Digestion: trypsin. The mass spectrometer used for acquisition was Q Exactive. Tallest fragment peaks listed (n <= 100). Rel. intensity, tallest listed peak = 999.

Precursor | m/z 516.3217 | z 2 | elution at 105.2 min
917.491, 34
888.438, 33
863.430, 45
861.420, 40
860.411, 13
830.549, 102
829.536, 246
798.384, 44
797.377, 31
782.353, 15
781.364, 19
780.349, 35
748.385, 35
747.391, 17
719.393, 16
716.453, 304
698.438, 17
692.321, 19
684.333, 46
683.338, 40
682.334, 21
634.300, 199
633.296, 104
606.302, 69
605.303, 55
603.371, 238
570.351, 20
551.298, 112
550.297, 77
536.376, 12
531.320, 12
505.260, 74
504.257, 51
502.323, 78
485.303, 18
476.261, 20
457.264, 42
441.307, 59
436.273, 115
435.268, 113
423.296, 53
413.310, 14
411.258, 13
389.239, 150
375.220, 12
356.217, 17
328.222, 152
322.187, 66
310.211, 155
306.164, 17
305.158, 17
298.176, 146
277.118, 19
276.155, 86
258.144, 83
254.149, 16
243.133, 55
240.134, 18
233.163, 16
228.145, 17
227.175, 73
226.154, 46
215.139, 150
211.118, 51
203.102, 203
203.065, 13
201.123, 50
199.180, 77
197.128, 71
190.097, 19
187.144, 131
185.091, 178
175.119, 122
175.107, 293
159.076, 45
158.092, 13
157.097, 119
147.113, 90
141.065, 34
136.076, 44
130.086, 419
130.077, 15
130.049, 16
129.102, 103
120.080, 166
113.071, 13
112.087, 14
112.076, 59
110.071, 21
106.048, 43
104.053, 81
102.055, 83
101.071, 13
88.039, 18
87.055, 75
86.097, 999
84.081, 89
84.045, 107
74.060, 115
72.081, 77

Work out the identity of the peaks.
147.113 is y1 +K; 276.155 is y2 +E; 389.239 is y3 +L; 502.323 is y4 +L; 603.371 is y5 +T; 716.453 is y6 +L; 829.536 is y7 +L; 203.102 is b2 +TT; 129.102 is y1-H2O; 130.086 is y1-NH3; 258.144 is y2-H2O; 698.438 is y6-H2O; 185.091 is b2-H2O; 298.176 is b3-H2O; 411.258 is b4-H2O; 74.060 is a1; 175.107 is a2; 187.144 is internal-TL-CO; 197.128 is internal-TL-H2O; 199.180 is internal-LL-CO; 215.139 is internal-TL; 227.175 is internal-LL; 243.133 is internal-LE; 310.211 is internal-TLL-H2O; 328.222 is internal-TLL; 356.217 is internal-LLE; 441.307 is internal-LLTL; 457.264 is internal-TLLE; 84.045 is immonium E-H2O; 84.081 is immonium K-NH3; 86.097 is immonium L/I; 102.055 is immonium E

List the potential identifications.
{"TTLLTLLEK": "99%"}

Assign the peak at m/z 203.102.
m/z 203.102: b2, the first 2 residues (TT), charge 1+.

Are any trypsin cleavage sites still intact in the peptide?
None were missed.

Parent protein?
Dynactin subunit 1 (MEDL_2336, A0A8S3PUC1), residues 1249 to 1257; it is shared, with other genes numbering 1.

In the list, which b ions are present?
b2.